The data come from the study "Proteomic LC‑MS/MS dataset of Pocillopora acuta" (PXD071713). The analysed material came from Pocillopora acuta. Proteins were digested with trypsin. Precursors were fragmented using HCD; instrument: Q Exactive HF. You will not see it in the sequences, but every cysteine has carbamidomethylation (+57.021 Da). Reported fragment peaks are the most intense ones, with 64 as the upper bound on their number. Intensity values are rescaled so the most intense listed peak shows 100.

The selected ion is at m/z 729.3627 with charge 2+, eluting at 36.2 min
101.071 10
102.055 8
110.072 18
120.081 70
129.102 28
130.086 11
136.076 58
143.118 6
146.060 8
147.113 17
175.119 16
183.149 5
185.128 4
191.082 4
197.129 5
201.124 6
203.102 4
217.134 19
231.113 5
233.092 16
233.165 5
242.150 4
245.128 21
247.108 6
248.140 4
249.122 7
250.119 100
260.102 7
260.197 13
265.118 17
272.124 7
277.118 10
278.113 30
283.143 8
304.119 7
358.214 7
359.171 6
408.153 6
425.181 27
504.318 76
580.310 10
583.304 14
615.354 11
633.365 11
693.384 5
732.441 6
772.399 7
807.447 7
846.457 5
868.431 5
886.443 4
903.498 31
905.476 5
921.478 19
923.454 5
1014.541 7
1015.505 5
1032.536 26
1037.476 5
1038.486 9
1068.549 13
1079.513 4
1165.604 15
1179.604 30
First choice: EYPFNNLYLER
Posterior probability: 90%
Modifications: none
Elemental formula: C68H96N16O20
Mass error: +8.3 ppm
Explained intensity: 26%
Bonds covered: 5 of 10
Measured neutral mass: 1456.711 Da
Stretches of unproven order: E1-Y2, N5-L7, Y8-E10
Explained peaks: a1 at 102.06; imm. F at 120.08; imm. Y at 136.08; y1 at 175.12; a2 at 265.12; int(PFN) at 359.17; y4 at 580.31; y9^2 at 583.30; y7 at 921.48; y8 at 1068.55; y9 at 1165.60
Looks chimeric with: NYFEGNVEPFIK, charge 2, m/z 728.86; its peaks: y1 at 147.11; y2 at 260.20; b2 at 278.11; b3 at 425.18; y4 at 504.32; y5 at 633.37; y8 at 903.50; y9 at 1032.54; y10 at 1179.60